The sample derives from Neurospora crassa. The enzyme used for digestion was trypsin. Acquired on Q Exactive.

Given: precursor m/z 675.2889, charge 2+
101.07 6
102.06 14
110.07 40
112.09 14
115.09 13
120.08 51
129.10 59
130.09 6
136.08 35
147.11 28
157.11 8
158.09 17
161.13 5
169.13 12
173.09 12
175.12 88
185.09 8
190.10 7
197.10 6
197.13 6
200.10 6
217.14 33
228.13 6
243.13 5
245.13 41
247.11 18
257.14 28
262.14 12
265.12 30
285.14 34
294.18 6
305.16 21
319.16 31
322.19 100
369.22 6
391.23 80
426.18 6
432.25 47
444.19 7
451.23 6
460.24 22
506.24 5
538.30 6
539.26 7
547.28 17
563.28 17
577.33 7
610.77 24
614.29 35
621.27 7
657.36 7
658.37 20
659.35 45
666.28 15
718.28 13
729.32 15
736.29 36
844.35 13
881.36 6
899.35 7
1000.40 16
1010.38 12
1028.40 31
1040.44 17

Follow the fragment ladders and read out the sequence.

A precursor at m/z 675.2889 with charge 2+ means a neutral mass of 1348.563 Da.

The y ions, taken from the C-terminus, build up from water plus a proton (19.018):
y1 175.12: +156.10 = R
y2 322.19: +147.07 = F
y3 451.23: +129.04 = E
y4 614.29: +163.06 = Y
y5 729.32: +115.03 = D
y6 844.35: +115.03 = D
From the final y ion to the full peptide (MH+): 505.22 = an unassigned stretch

With a proton (1.007) as the starting point, the b ladder from the N-terminus reads:
b ion 506.24: +505.23 = an unassigned stretch
b ion 621.27: +115.03 = D
b ion 736.29: +115.02 = D
b ion 899.35: +163.06 = Y
b ion 1028.40: +129.05 = E
From the final b ion to the whole peptide (MH+ minus water): 303.16 = a gap that may be F + R (this step gives no order)

From these steps alone: [gap 505.23]DDYEFR.

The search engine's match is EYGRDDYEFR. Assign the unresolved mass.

505.23 = EYGR (calculated 505.228)
Its calculated mass is 1348.568 Da, and the precursor gives 1348.563.

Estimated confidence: near certain, 99%
Assigned peaks: 102.06 (a1), 112.09 (immonium R-NH3), 120.08 (immonium F), 136.08 (immonium Y), 157.11 (y1-H2O), 158.09 (y1-NH3), 175.12 (y1), 265.12 (a2), 305.16 (y2-NH3), 322.19 (y2), 451.23 (y3), 506.24 (b4), 610.77 (y9++), 614.29 (y4), 621.27 (b5), 666.28 (prec-H2O++), 718.28 (b6-H2O), 729.32 (y5), 736.29 (b6), 844.35 (y6), 881.36 (b7-H2O), 899.35 (b7), 1000.40 (a8), 1010.38 (b8-H2O), 1028.40 (b8), 1040.44 (y8-NH3)